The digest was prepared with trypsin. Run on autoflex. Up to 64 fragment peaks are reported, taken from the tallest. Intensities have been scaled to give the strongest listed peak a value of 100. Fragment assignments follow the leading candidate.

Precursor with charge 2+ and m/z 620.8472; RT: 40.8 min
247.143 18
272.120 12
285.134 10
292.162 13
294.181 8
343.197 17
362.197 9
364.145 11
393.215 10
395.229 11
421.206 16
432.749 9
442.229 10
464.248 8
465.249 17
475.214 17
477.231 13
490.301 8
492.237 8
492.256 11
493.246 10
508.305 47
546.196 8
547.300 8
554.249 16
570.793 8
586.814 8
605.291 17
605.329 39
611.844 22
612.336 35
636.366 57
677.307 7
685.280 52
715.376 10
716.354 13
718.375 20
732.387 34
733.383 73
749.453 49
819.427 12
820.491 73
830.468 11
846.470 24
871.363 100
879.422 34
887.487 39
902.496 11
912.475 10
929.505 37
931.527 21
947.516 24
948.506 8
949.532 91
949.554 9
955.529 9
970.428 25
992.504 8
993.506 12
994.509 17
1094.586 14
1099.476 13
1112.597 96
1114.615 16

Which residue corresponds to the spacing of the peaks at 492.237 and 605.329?
The gap amounts to 113.092; the matching residue is leucine or isoleucine (L/I) at residue mass 113.084.

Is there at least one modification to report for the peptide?
Modifications to report: none.

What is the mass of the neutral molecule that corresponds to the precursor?
The value is 1239.680 Da, the product of (m/z − 1.00728) and 2.

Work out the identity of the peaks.
294.181 y2; 395.229 y3; 508.305 y4; 636.366 y5; 749.453 y6; 820.491 y7; 949.532 y8; 1112.597 y9; 292.162 b2; 421.206 b3; 492.237 b4; 605.329 b5; 733.383 b6; 846.470 b7; 947.516 b8; 1094.586 b9; 490.301 y4-H2O; 931.527 y8-H2O; 475.214 b4-NH3; 715.376 b6-H2O; 716.354 b6-NH3; 929.505 b8-H2O; 393.215 a3; 464.248 a4; 611.844 parent-H2O++; 612.336 parent-NH3++; 343.197 int(QLT); 442.229 int(EAIQ); 477.231 int(YEAI)

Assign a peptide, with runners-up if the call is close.
KYEAIQLTFK 0.99
Probably mixed in: AAEVWMDEYK [z=2] - 685.280 y5; 871.363 y6; 970.428 y7; 1099.476 y8